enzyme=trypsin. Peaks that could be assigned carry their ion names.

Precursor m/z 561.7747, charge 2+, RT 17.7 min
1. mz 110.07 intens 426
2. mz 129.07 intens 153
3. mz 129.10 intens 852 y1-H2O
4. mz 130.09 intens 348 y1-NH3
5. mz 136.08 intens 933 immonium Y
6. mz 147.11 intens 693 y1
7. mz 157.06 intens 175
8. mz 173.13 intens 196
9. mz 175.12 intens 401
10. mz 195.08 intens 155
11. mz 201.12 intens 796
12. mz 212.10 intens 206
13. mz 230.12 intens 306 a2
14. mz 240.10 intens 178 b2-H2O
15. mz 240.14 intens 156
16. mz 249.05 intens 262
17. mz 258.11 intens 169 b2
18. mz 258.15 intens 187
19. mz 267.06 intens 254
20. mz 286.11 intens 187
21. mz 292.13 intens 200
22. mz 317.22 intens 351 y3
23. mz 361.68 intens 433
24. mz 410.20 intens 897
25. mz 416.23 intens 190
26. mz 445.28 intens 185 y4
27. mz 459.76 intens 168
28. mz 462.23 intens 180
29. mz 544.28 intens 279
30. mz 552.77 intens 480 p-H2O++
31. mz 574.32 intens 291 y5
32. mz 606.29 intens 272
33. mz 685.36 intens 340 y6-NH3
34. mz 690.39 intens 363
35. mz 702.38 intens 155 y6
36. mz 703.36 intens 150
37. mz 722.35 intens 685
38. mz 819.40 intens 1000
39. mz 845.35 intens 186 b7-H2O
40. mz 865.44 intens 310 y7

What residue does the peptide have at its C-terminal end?
K = lysine.

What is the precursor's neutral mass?
Result 1121.535 Da; calc: (m/z − 1.00728) × 2.

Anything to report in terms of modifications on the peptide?
No modification to report.

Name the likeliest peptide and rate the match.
{"QEYQEQGLK": 0.99}

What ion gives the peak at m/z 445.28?
The ion y4 accounts for m/z 445.28: the last 4 residues (QGLK), charge 1+.